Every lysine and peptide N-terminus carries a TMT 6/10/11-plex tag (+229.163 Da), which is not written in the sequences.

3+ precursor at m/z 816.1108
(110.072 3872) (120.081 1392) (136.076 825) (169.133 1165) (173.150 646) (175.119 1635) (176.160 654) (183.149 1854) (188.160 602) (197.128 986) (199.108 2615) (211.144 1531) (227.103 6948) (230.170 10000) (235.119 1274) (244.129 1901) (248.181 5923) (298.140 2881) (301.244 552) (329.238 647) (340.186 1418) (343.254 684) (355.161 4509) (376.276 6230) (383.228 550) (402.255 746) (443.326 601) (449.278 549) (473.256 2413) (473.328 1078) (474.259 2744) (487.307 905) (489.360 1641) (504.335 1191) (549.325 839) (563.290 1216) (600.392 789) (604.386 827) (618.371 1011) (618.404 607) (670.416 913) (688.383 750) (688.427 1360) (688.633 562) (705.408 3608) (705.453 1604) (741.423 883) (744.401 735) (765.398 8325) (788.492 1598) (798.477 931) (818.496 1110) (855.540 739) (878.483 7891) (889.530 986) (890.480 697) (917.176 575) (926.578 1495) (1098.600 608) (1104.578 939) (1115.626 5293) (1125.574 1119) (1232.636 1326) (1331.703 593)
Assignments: intact tag 230.170, b5 765.398, b6 878.483, y1 376.276, y8 1115.626, internal-PEQ 355.161, y4 705.408, internal-PEA 298.140, internal-LPE 340.186, Imm-F 120.081, b9 1232.636, y2 504.335, y5 818.496, y3 618.371, y6 889.530, b8 1104.578, y2-NH3 487.307, b3 549.325, y4-NH3 688.383, b2 402.255, y8-NH3 1098.600, b10 1331.703
Peptide call: TAFTDLPEQVPEAISNQK, very high, 99%
Chemical formula: C103[13C]8H178N24[15N]2O35; Precursor error: -2.1 ppm; Intensity explained: 51%; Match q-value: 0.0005; Source protein: Syntrophin beta 1 (SNTB1, A0A5F5PNE8); Residues: 93-110; Observed mass: 2445.311 Da; Stretches of unproven order: T1-A2, T4-D5, P7-E8, P11-E12

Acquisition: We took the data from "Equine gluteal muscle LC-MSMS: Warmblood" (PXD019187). Material from Equus caballus was analysed. Sample conditions: strain: Warmblood; material: gluteus medius muscle; mixed groups: myofibrillar myopathy and control horses in one TMT10 set; extract: RIPA buffer protein extract, tryptic peptides. The sample was digested using trypsin. MS instrument: Q Exactive HF.